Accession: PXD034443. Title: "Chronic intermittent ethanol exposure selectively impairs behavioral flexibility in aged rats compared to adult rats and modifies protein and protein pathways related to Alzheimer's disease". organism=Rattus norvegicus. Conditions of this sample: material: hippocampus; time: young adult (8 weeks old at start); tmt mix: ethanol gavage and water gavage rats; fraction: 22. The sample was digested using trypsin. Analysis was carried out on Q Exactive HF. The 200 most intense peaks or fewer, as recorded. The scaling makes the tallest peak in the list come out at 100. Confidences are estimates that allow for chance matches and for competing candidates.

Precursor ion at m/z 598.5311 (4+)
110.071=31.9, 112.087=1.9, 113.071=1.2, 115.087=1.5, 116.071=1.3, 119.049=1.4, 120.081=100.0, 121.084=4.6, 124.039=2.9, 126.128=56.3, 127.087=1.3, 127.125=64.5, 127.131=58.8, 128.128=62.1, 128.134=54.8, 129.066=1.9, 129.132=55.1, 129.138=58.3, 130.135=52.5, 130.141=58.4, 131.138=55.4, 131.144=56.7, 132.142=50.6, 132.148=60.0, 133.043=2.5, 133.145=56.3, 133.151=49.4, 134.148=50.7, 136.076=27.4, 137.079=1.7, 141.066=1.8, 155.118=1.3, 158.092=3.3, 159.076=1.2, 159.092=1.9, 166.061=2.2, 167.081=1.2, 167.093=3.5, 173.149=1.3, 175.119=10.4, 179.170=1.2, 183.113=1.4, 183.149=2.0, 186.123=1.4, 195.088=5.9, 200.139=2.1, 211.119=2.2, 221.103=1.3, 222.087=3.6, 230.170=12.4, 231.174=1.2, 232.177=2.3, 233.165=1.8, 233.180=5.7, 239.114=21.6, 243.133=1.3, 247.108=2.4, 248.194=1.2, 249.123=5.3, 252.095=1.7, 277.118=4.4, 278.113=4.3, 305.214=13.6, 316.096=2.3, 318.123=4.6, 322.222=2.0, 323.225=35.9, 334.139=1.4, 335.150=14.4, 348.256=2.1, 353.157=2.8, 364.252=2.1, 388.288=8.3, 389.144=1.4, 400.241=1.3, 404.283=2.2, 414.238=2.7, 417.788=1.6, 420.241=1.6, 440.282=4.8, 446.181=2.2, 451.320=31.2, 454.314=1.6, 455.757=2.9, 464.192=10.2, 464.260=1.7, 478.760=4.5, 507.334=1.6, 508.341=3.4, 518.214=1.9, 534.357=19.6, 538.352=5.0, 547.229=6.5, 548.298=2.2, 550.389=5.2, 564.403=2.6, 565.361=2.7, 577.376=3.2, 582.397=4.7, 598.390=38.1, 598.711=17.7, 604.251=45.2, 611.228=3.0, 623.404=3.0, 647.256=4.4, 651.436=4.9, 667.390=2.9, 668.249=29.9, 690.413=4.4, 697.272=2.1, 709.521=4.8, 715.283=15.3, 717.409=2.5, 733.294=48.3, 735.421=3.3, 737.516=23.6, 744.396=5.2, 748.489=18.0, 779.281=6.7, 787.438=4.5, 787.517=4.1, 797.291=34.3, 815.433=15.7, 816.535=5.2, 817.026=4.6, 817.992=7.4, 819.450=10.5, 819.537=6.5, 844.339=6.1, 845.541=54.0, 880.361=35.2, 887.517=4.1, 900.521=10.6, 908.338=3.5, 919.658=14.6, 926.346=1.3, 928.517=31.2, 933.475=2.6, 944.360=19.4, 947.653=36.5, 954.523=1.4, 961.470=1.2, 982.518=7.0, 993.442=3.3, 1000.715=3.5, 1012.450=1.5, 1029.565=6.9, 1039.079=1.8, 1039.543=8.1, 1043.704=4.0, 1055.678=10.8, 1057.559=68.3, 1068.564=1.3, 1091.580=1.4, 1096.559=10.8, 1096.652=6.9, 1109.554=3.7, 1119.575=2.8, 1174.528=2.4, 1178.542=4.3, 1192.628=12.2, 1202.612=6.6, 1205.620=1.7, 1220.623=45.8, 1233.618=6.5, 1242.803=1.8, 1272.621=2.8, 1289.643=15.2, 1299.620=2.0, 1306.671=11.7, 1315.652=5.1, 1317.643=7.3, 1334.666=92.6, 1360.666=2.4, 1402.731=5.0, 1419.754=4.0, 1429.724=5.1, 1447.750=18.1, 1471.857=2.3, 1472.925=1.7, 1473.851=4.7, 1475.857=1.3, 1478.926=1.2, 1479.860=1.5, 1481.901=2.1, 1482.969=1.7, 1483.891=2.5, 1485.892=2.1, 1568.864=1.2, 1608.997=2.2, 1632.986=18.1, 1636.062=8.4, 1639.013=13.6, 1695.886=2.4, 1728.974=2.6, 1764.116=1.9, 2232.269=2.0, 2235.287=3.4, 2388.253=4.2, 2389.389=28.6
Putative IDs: {"[+304.2071]-THNSALEYNIFEGM[+15.9949]EC[+57.0215]R": 0.99}
Monoisotopic mass: 2390.0956 Da
Precursor error: -0.1 ppm
Share of listed intensity explained: 69%
Bond coverage: 13 of 16
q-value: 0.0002
Observed mass: 2390.095 Da
Residues whose order the peaks leave open: T1-S4
Assigned peaks:
- 175.119: y1
- 335.150: y2
- 464.192: y3
- 611.228: y4
- 668.249: y5
- 797.291: y6
- 944.360: y7
- 744.396: b4
- 815.433: b5
- 928.517: b6
- 1057.559: b7
- 1220.623: b8
- 1334.666: b9
- 1447.750: b10
- 158.092: y1-NH3
- 318.123: y2-NH3
- 446.181: y3-H2O
- 547.229: y4-CH4SO
- 604.251: y5-CH4SO
- 733.294: y6-CH4SO
- 779.281: y6-H2O
- 880.361: y7-CH4SO
- 926.346: y7-H2O
- 993.442: y8-CH4SO
- 455.757: b6-H2O(2+)
- 1039.543: b7-H2O
- 1202.612: b8-H2O
- 1317.643: b9-NH3
- 787.438: a5
- 900.521: a6
- 1029.565: a7
- 1192.628: a8
- 1306.671: a9
- 1419.754: a10
- 141.066: int SA-H2O
- 159.076: int SA
- 243.133: int LE
- 249.123: int FE-CO
- 277.118: int FE
- 278.113: int YN
- 334.139: int FEG
- 110.071: imm(H)
- 112.087: imm(R-NH3)
- 120.081: imm(F)
- 133.043: imm(C(cam))
- 136.076: imm(Y)
- 305.214: whole tag
- 126.128: reporter ion
- 127.125: reporter ion
- 127.131: reporter ion
- 128.128: reporter ion
- 128.134: reporter ion
- 129.132: reporter ion
- 129.138: reporter ion
- 130.135: reporter ion
- 130.141: reporter ion
- 131.138: reporter ion
- 131.144: reporter ion
- 132.142: reporter ion
- 132.148: reporter ion
- 133.145: reporter ion
- 133.151: reporter ion
- 134.148: reporter ion
- 121.084: imm(F) isotope
- 137.079: imm(Y) isotope